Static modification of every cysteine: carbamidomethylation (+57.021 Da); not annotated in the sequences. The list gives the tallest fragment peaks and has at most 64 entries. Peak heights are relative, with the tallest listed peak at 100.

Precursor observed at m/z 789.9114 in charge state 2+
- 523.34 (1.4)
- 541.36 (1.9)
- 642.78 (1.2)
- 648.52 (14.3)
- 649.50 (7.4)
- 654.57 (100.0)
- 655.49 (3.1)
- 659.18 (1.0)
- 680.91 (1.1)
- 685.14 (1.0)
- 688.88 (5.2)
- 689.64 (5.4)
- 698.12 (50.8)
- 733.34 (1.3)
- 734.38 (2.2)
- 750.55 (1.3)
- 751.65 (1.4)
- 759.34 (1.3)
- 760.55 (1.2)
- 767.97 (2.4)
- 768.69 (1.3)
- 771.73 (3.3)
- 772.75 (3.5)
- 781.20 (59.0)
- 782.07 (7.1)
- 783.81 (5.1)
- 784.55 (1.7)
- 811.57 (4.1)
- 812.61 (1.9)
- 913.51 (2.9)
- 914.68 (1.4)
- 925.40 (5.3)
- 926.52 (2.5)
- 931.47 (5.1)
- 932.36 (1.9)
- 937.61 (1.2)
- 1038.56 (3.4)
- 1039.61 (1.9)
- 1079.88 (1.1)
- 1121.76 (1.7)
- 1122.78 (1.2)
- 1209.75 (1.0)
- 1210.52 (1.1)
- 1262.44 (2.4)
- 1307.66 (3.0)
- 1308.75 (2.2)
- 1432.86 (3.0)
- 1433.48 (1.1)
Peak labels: 648.52 -> y(6) | 811.57 -> y(7) | 925.40 -> y(8) | 1038.56 -> y(9) | 1307.66 -> y(12) | 698.12 -> y(13)^2+ | 931.47 -> b(9) | 1262.44 -> b(12) | 1432.86 -> b(14) | 688.88 -> y(13)-H2O^2+ | 913.51 -> b(9)-H2O | 654.57 -> y(12)^2+ or b(7) | 781.20 -> precursor-H2O^2+ | 649.50 -> y(6) 13C | 812.61 -> y(7) 13C | 914.68 -> b(9)-H2O 13C | 926.52 -> y(8) 13C | 932.36 -> b(9) 13C | 1039.61 -> y(9) 13C | 1308.75 -> y(12) 13C
Proposed sequence: LASPGDLNYPSFAVK, 99%
Intensity explained: 83%
Bond coverage: 8 of 14
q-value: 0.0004
Precursor neutral mass: 1577.808 Da

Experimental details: Conditions of this sample: organism: Glycine max. Proteolysis was carried out with trypsin. Measured on LTQ Orbitrap. Low-resolution MS/MS; allow 0.5 m/z on fragment masses.